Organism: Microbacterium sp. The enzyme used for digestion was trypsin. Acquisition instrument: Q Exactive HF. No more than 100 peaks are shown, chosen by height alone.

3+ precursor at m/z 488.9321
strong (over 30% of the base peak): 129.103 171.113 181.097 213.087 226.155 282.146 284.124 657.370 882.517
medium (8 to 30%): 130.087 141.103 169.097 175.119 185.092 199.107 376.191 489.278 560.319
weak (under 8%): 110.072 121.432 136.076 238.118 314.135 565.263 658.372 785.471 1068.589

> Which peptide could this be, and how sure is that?
PTTPDAPKPALGGSR
Assignment confidence: almost certain, 99%

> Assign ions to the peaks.
y7 (657.370), int. PK (226.155), a2 (171.113), b2-H2O (181.097), y9 (882.517), b3-H2O (282.146), int. PDA (284.124), int. PD (213.087), y4 (376.191), b2 (199.107), int. AP (169.097), int. AP-CO (141.103), y6 (560.319), y1 (175.119), int. PD-CO (185.092), y7 13C (658.372), int. TPD (314.135), b6-H2O (565.263), y8 (785.471), y11 (1068.589)

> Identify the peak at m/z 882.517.
m/z 882.517 = y9; the last 9 residues (PKPALGGSR), charge 1+.

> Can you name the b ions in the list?
b2.